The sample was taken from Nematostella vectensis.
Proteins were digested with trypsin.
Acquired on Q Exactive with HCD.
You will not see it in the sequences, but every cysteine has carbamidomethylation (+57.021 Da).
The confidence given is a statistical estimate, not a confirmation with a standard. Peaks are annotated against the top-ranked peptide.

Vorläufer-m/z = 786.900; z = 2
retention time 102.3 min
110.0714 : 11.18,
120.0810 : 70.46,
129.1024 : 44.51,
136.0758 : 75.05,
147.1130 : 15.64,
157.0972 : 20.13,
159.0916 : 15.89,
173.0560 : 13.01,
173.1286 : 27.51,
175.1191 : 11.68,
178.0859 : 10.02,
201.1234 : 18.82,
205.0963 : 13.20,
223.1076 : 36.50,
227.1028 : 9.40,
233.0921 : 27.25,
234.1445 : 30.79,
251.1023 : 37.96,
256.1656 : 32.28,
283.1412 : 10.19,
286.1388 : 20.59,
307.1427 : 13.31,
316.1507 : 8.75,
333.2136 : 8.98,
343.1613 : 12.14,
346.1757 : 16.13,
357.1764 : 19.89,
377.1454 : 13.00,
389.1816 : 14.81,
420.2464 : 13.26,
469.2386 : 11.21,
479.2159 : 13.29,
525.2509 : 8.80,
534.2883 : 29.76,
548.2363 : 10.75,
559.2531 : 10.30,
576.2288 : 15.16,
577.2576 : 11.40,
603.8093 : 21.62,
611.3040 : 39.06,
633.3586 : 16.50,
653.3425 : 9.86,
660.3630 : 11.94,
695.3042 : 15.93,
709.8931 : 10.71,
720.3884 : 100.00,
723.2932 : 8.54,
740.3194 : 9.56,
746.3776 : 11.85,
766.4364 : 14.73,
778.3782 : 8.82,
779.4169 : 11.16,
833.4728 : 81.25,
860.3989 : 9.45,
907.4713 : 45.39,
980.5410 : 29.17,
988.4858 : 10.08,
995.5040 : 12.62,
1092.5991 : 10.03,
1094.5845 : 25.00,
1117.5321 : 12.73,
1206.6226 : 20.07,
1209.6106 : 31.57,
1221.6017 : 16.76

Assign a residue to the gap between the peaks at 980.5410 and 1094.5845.
Gap of 114.0435 observed, consistent with residue mass 114.0429 for asparagine (N).

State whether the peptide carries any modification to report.
No reportable modification.

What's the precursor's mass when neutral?
The calculation (m/z − 1.00728) × 2 returns 1571.785 Da.

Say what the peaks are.
120.0810 imm. F, 129.1024 y1-18, 136.0758 imm. Y, 147.1130 y1, 173.1286 internal SL-28, 201.1234 internal SL, 223.1076 a2, 233.0921 b2-18, 234.1445 y2, 251.1023 b2, 316.1507 internal SLD, 333.2136 y3, 343.1613 internal LDN, 346.1757 b3-18, 377.1454 internal DNF, 420.2464 y4, 479.2159 b4, 534.2883 y5, 576.2288 b5-17, 633.3586 y6, 653.3425 y12-17^2+, 720.3884 y7, 723.2932 b6-17, 740.3194 b6, 778.3782 prec-17^2+, 833.4728 y8, 980.5410 y9, 1094.5845 y10, 1209.6106 y11

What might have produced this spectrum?
YSLDNFISVNSVSK (0.99)

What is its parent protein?
Homogentisate 1,2-dioxygenase (NEMVEDRAFT_v1g239778, A7RPG9), residues 273 to 286; it is shared, with other genes numbering 1.